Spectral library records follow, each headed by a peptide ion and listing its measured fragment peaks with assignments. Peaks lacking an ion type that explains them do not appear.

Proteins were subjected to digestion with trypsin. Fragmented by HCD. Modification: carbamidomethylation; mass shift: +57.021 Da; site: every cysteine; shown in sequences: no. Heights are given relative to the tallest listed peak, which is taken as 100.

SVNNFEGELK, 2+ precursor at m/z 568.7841
120.081:100.00% [imm(F)] / 129.102:20.00% [y1-H2O] / 130.087:10.38% [y1-NH3] / 147.113:15.00% [y1] / 159.113:42.09% [a2] / 187.109:7.65% [b2] / 260.198:9.47% [y2] / 446.262:9.06% [y4]
575.302:10.12% [y5] / 950.456:12.43% [y8]
Probability correct: 99%

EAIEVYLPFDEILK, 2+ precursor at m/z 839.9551
173.092:15.50% [a2] / 183.077:14.10% [b2-H2O] / 201.088:55.71% [b2] / 201.123:14.98% [int. EV-CO] / 215.140:6.78% [int. IE-CO] / 229.118:8.15% [int. EV] / 243.134:29.32% [int. IE] / 296.161:13.92% [b3-H2O]
314.169:28.59% [b3] / 360.158:15.03% [int. PFD] / 425.204:13.06% [b4-H2O] / 443.212:21.19% [b4] / 489.198:22.22% [int. PFDE] / 502.323:12.77% [y4] / 524.273:6.32% [b5-H2O] / 602.284:36.69% [int. PFDEI]
861.477:100.00% [y7] / 974.566:32.62% [y8] / 1137.620:68.07% [y9] / 1236.680:22.27% [y10] / 1365.722:17.86% [y11]
Probability correct: 99%